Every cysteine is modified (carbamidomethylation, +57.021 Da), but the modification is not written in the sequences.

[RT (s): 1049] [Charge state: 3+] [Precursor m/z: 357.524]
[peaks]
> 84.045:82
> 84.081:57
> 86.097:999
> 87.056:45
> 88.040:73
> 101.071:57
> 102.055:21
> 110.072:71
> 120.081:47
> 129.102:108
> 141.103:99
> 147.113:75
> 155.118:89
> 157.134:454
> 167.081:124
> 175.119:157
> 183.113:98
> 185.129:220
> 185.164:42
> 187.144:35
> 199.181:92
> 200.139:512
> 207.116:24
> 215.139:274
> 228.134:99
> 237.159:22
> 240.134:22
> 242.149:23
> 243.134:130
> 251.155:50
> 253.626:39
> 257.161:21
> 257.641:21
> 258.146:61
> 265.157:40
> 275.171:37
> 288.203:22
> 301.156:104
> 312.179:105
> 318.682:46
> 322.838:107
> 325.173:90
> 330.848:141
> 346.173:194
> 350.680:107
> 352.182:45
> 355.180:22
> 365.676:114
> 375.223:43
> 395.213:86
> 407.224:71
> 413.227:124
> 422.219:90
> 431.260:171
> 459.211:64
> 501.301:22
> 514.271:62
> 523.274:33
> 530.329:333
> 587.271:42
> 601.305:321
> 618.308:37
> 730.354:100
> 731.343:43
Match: NILESTTHR
Certainty: 0.99
Formula: C44H75N15O16
Explained intensity: 49%
Protein: GH18 domain-containing protein (PSYICH_LOCUS14919, A0A9P0D8C6)
Residues: 121-129
Species: Psylliodes chrysocephalus
Order not shown by the fragments: N1-I2
Ion assignments: immonium E-18 84.045 | immonium L/I 86.097 | a1 87.056 | immonium E 102.055 | immonium H 110.072 | y1 175.119 | a2 200.139 | y3^2 207.116 | LE-28 internal 215.139 | b2 228.134 | LE internal 243.134 | y4^2 257.641 | y5^2 301.156 | y2 312.179 | y6^2 365.676 | y3-18 395.213 | y3 413.227 | y7^2 422.219 | y4 514.271 | y5 601.305 | y6 730.354

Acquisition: Material from Psylliodes chrysocephalus was analysed. Sample details: material: whole body, adult females (pool of 4). The proteins had been digested by trypsin. Which instrument and fragmentation? Q Exactive and HCD.